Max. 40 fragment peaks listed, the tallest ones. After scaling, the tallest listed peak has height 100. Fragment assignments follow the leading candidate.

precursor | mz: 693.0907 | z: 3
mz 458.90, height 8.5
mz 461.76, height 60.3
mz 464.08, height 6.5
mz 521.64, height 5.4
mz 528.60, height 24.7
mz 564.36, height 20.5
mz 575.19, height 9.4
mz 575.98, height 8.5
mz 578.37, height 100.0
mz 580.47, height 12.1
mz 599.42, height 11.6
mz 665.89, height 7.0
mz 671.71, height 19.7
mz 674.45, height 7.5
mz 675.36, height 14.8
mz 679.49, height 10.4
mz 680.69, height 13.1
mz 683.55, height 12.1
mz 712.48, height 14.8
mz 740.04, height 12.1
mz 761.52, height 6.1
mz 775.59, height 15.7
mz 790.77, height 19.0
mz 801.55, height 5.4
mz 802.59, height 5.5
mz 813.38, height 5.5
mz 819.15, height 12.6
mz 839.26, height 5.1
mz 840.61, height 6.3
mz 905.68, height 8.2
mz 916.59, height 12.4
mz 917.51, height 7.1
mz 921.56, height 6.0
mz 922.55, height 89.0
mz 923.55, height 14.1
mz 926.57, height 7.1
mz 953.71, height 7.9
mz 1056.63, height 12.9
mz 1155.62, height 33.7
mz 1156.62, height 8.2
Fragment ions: 599.42 [y5], 712.48 [y6 +L], 922.55 [y8 +PI], 461.76 [y8²⁺], 1056.63 [b10], 1155.62 [b11 +V], 578.37 [b11²⁺], 683.55 [b13²⁺ +PI], 740.04 [b14²⁺ +L], 775.59 [b15²⁺ +A], 819.15 [b16²⁺ +S], 674.45 [b13-H2O²⁺], 923.55 [y8 M+1], 1156.62 [b11 M+1]
Rank 1: IDLR[Label:13C(6)]PVLGEGVPILASFLR[Label:13C(6)], very likely
Elemental formula: C84[13C]12H161N25O25
Precursor error: +0.2 ppm
Bonds covered: 6 of 18
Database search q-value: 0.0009
Protein: Cullin-associated NEDD8-dissociated protein 1 (CAND1, Q86VP6)
Precursor neutral mass: 2076.250 Da
Order taken from the database: I1-G10, P12-I13, F17-R19

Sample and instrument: The sample was obtained from Homo sapiens. The study searches for cellular proteins that bind the interferon-induced antiviral protein MX2 in human 293T cells. Tagged MX2, MX1, the MX2 R11-13A mutant, GFP or GFP fused to the MX2 amino-terminal domain, or empty vector were over-expressed in cells labelled by 3-plex SILAC, affinity purified, pooled and compared by binding protein ratios. Experimental condition: strain: 293T; material: cell lysate; extract: streptavidin affinity purification. Digestion of the proteins employed trypsin. Data acquired on LTQ Orbitrap Velos. The fragment scans are low resolution (about ±0.5 m/z).